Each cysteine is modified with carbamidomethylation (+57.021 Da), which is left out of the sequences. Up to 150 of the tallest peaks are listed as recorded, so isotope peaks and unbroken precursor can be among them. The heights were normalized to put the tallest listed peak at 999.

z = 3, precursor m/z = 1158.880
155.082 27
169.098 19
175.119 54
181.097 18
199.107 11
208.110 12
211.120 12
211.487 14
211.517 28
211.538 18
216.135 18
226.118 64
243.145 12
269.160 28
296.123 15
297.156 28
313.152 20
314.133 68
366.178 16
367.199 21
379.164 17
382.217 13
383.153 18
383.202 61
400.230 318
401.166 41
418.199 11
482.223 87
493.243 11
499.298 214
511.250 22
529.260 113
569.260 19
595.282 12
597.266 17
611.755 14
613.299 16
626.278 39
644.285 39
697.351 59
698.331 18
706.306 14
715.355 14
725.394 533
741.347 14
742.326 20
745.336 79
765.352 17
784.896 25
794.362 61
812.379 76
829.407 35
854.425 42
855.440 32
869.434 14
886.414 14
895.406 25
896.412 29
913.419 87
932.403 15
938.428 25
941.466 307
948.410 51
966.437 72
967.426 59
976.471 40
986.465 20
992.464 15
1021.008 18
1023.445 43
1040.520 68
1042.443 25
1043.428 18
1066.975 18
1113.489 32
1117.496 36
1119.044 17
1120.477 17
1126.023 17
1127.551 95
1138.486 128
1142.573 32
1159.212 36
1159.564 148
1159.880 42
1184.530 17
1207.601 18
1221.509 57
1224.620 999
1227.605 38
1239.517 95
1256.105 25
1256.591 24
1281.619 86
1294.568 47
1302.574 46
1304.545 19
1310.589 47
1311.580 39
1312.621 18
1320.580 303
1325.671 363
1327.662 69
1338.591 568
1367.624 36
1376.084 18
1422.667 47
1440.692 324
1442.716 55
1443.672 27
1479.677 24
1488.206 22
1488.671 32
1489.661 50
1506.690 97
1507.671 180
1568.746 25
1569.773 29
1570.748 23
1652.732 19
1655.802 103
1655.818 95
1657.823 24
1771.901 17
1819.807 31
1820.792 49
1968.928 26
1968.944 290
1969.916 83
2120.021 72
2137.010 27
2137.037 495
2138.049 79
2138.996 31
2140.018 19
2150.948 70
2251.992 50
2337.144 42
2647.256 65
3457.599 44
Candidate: GPAASTQESHGDTVPAPTDSKDTPSVSEPEVPQR
Chance of being right: 99%
Formula: C144H228N42O58
Theoretical neutral mass: 3473.6183 Da
Explained intensity: 71%
Cleavages seen: 22 of 33
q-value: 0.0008
From protein: Condensin complex subunit 1 (Ncapd2, A0A9J7GFE8)
Organism: Cricetulus griseus
Stretches of unproven order: G1-P2, S5-Q7, S9-H10, P15-A16, P17-D19, P24-V26, P29-E30, P32-Q33
Interpreted peaks: b2 = 155.082; internal PA = 169.098; y1 = 175.119; internal PT-H2O = 181.097; internal PT = 199.107; b3-H2O = 208.110; internal SK = 216.135; b3 = 226.118; a4 = 269.160; internal PTD-H2O = 296.123; b4 = 297.156; internal PTD = 314.133; b5-H2O = 366.178; internal PAPT = 367.199; y3-H2O = 382.217; y3-NH3 = 383.202; y3 = 400.230; internal PTDS = 401.166; internal PAPTD = 482.223; y4 = 499.298; internal PTDSK = 529.260; internal PAPTDS = 569.260; b7-H2O = 595.282; b13-NH3 2+ = 611.755; b7 = 613.299; internal PTDSKD = 644.285; y6 = 725.394; b8 = 742.326; b16-NH3 2+ = 745.336; y14 2+ = 784.896; y7 = 854.425; a10 = 938.428; y8 = 941.466; b10-H2O = 948.410; b10 = 966.437; y18-NH3 2+ = 976.471; b11 = 1023.445; b22-NH3 2+ = 1066.975; b23-NH3 2+ = 1117.496; b12-H2O = 1120.477; b12 = 1138.486; y11-NH3 = 1207.601; b13-H2O = 1221.509; y11 = 1224.620; b13 = 1239.517; b27-NH3 2+ = 1302.574; a14 = 1310.589; b14-H2O = 1320.580; y12 = 1325.671; b14 = 1338.591; y13-H2O = 1422.667; y13 = 1440.692; b30-H2O 2+ = 1479.677; b30 2+ = 1488.671; b16-NH3 = 1489.661; b16 = 1506.690; y15 = 1655.818; b19 = 1819.807; y18 = 1968.944; y20-NH3 = 2120.021; y20 = 2137.037; y20 isotope = 2138.049; y22 = 2337.144

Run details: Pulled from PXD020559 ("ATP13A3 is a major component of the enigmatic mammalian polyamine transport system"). Taxon: Cricetulus griseus. Conditions of this sample: strain: CHO cells; material: cells; extract: membrane fraction. Protease: trypsin. The instrument was Q Exactive HF. Fragment m/z values are singly charged equivalents where a charge could be assigned, and as recorded otherwise.